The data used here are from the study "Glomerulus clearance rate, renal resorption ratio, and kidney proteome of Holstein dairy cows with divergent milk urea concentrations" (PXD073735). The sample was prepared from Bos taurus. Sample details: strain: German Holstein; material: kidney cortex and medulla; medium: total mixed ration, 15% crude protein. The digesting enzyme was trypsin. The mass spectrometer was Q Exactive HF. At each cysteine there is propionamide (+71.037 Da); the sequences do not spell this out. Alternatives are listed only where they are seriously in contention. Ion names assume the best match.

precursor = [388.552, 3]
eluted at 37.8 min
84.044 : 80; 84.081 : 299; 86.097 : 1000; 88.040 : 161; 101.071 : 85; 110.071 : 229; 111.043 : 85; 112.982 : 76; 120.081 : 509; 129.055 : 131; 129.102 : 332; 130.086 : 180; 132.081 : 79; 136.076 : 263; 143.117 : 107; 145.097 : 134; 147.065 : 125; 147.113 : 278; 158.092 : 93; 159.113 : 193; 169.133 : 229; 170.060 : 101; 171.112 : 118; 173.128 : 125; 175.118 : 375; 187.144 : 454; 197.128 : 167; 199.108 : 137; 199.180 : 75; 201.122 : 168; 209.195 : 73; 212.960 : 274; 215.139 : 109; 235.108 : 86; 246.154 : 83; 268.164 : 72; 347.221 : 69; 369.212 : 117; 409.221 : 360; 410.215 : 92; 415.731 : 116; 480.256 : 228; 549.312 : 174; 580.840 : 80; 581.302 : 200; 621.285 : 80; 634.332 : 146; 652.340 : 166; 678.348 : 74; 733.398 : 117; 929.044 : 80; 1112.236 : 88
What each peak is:
175.118 → y_1
246.154 → y_2
409.221 → y_3
480.256 → y_4
581.302 → y_5
652.340 → y_6
215.139 → b_2
158.092 → y_1-NH3
634.332 → y_6-H2O
733.398 → y_7-H2O
415.731 → y_8-H2O++
197.128 → b_2-H2O
187.144 → a_2
143.117 → int. VA-CO
171.112 → int. VA
199.108 → int. TP
235.108 → int. AY
268.164 → int. PVA
369.212 → int. TPVA
86.097 → L/I immonium
136.076 → Y immonium
Best hit: TLTPVATAYAR (0.99)
Monoisotopic mass: 1162.6346 Da
Share of listed intensity explained: 49%
Backbone bonds with an ion: 7 of 10
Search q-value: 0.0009
Protein's organism: Bos taurus